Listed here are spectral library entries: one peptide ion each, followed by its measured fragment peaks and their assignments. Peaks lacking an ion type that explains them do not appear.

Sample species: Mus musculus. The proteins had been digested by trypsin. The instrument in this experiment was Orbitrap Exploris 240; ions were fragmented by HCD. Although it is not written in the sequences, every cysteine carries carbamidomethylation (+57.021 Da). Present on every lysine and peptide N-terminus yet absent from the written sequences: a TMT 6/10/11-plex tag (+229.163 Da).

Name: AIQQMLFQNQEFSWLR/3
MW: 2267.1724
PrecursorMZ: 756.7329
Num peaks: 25
120.081 999 immonium F
159.092 262 immonium W
175.119 229 y1
230.170 253 tag ion
243.109 74 int(QN)
276.134 72 int(FQ)
288.203 95 y2
301.207 128 b1
414.291 257 b2
474.281 65 y3
542.350 449 b3
561.313 109 y4
642.414 83 a4
670.408 928 b4
708.383 255 y5
773.455 99 a5
801.448 600 b5
837.425 177 y6
914.532 270 b6
965.479 125 y7
1079.525 217 y8
1190.560 88 y9-NH3
1207.587 125 y9
1354.652 144 y10
1355.653 148 y10 iso1
Confidence: very strong, 99%

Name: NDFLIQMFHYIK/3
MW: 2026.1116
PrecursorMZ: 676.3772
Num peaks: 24
110.071 999 immonium H
120.081 539 immonium F
136.076 136 immonium Y
230.170 428 tag ion
242.150 58 int(IQ)
273.135 77 int(HY-CO)
285.134 71 int(FH)
301.129 84 int(HY)
376.275 547 y1
395.245 111 y4^2
459.239 242 b2
489.359 623 y2
606.308 371 b3
652.423 664 y3
691.397 92 a4
719.391 915 b4
789.481 221 y4
804.481 56 a5
832.476 292 b5
936.551 81 y5
960.534 414 b6
1091.576 155 b7
1195.651 52 y7
1238.642 100 b8
Confidence: very strong, 99%

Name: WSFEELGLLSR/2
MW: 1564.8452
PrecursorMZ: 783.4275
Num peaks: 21
120.081 193 immonium F
158.092 111 y1-NH3
159.091 93 immonium W
175.119 318 y1
230.169 999 tag ion
245.123 90 y2-NH3
388.254 120 a1
416.249 164 b1
503.281 118 b2
545.339 81 y5
658.424 209 y6
774.422 127 p-H2O^2
779.391 181 b4
787.467 125 y7
908.433 365 b5
916.504 76 y8
1021.519 77 b6
1063.574 140 y9
1078.539 356 b7
1150.608 400 y10
1191.622 164 b8
Confidence: very strong, 99%

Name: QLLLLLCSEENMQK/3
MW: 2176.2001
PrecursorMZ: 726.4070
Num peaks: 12
133.043 228 immonium C(cam)
230.169 853 tag ion
358.228 149 b1
376.275 999 y1
471.314 177 b2
504.334 434 y2
584.396 667 b3
635.373 216 y3
697.479 986 b4
749.416 215 y4
810.564 794 b5
923.649 264 b6
Confidence: very strong, 99%